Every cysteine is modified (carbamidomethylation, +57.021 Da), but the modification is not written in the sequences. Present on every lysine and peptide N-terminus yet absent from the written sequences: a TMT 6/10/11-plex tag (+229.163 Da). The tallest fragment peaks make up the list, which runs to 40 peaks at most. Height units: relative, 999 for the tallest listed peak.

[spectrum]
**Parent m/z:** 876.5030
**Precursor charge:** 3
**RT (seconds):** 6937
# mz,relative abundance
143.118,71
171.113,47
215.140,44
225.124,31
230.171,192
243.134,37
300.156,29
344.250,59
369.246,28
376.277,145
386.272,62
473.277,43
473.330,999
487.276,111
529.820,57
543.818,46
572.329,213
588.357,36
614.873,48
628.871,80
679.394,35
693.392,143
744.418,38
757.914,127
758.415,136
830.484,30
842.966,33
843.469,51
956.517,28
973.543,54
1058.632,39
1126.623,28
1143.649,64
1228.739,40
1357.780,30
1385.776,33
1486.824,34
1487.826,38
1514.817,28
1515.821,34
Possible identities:
- RPFTQNLGLEELGIELDPK: almost certain
Molecular formula: C113[13C]8H197N27[15N]2O35 | Precursor error: +5.2 ppm | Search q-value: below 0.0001 | Protein: Dihydrolipoyl dehydrogenase, mitochondrial (Dld, O08749) | Location: 316-334
Assignments:
* 143.12 = LG-CO internal
* 171.11 = LG internal
* 215.14 = LE-CO internal
* 225.12 = LE-H2O internal
* 230.17 = cleaved tag
* 243.13 = LE internal
* 300.16 = GLE internal
* 376.28 = y1
* 386.27 = b1
* 473.33 = y2
* 487.28 = b6(2+)
* 543.82 = b7(2+)
* 572.33 = b8(2+)
* 588.36 = y3
* 628.87 = b9(2+)
* 693.39 = b10(2+)
* 757.91 = b11(2+)
* 758.42 = b11(2+) isotope
* 830.48 = y5
* 842.97 = b13(2+)
* 843.47 = b13(2+) isotope
* 956.52 = b6-NH3
* 973.54 = b6
* 1143.65 = b8
* 1357.78 = a10
* 1385.78 = b10
* 1486.82 = a11
* 1487.83 = a11 isotope
* 1514.82 = b11
* 1515.82 = b11 isotope

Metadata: Sample: Mus musculus. Experimental condition: material: spinal cord, Triton X-100 insoluble fraction; extract: 0.5% Triton X-100 insoluble fraction. The sample was digested using trypsin. Instrument = Orbitrap Fusion Lumos.